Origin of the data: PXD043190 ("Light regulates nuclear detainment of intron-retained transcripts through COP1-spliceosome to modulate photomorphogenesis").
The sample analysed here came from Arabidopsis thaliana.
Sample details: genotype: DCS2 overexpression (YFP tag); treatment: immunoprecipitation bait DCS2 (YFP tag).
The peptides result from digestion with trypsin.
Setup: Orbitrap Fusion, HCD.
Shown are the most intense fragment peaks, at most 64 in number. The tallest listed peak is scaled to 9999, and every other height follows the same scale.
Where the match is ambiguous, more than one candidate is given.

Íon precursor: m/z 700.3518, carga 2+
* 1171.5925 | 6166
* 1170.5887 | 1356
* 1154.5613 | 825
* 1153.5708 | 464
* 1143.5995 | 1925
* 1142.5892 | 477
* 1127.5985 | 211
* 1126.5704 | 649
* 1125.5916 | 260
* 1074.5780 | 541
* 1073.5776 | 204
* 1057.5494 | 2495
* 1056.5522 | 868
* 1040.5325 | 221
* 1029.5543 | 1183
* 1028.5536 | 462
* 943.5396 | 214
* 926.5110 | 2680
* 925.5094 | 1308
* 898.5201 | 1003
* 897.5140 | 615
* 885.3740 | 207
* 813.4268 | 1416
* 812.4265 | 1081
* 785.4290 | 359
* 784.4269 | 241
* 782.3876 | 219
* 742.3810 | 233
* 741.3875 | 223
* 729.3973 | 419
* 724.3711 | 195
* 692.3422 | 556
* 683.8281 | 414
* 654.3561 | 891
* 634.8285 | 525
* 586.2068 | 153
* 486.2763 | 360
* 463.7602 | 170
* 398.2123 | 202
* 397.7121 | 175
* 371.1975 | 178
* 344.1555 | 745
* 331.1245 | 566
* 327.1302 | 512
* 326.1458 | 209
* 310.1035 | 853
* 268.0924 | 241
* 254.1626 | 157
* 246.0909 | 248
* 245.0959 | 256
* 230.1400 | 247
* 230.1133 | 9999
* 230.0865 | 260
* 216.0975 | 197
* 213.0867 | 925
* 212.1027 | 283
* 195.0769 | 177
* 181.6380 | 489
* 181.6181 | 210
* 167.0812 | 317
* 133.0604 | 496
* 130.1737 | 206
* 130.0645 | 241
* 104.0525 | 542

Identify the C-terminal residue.
That is asparagine (N).

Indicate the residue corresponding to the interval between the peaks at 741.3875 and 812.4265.
gap=71.0390; residue=alanine (A); residue mass=71.0371

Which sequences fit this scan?
RPITADSALMNPN
Confidence: very strong, 99%

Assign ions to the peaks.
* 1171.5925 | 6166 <?>
* 1170.5887 | 1356 <b11>
* 1154.5613 | 825 <?>
* 1153.5708 | 464 <b11-NH3>
* 1143.5995 | 1925 <?>
* 1142.5892 | 477 <?>
* 1127.5985 | 211 <?>
* 1126.5704 | 649 <?>
* 1125.5916 | 260 <?>
* 1074.5780 | 541 <?>
* 1073.5776 | 204 <?>
* 1057.5494 | 2495 <?>
* 1056.5522 | 868 <b10>
* 1040.5325 | 221 <?>
* 1029.5543 | 1183 <?>
* 1028.5536 | 462 <a10>
* 943.5396 | 214 <?>
* 926.5110 | 2680 <?>
* 925.5094 | 1308 <b9>
* 898.5201 | 1003 <?>
* 897.5140 | 615 <a9>
* 885.3740 | 207 <?>
* 813.4268 | 1416 <?>
* 812.4265 | 1081 <b8>
* 785.4290 | 359 <?>
* 784.4269 | 241 <a8>
* 782.3876 | 219 <?>
* 742.3810 | 233 <?>
* 741.3875 | 223 <b7>
* 729.3973 | 419 <?>
* 724.3711 | 195 <?>
* 692.3422 | 556 <?>
* 683.8281 | 414 <?>
* 654.3561 | 891 <b6>
* 634.8285 | 525 <?>
* 586.2068 | 153 <?>
* 486.2763 | 360 <?>
* 463.7602 | 170 <?>
* 398.2123 | 202 <?>
* 397.7121 | 175 <b8-H2O^2>
* 371.1975 | 178 <b7^2>
* 344.1555 | 745 <y3>
* 331.1245 | 566 <?>
* 327.1302 | 512 <y3-NH3>
* 326.1458 | 209 <y3-H2O>
* 310.1035 | 853 <?>
* 268.0924 | 241 <?>
* 254.1626 | 157 <b2>
* 246.0909 | 248 <?>
* 245.0959 | 256 <?>
* 230.1400 | 247 <?>
* 230.1133 | 9999 <y2>
* 230.0865 | 260 <?>
* 216.0975 | 197 <?>
* 213.0867 | 925 <y2-NH3>
* 212.1027 | 283 <y2-H2O>
* 195.0769 | 177 <?>
* 181.6380 | 489 <?>
* 181.6181 | 210 <?>
* 167.0812 | 317 <?>
* 133.0604 | 496 <y1>
* 130.1737 | 206 <?>
* 130.0645 | 241 <?>
* 104.0525 | 542 <M immonium>

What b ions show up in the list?
b2, b6, b7, b8, b9, b10 and b11.

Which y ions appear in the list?
y1, y2 and y3.

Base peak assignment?
m/z: 230.1133 | Ion: y2 | Description: the last 2 residues (PN), charge 1+

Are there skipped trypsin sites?
No missed cleavages.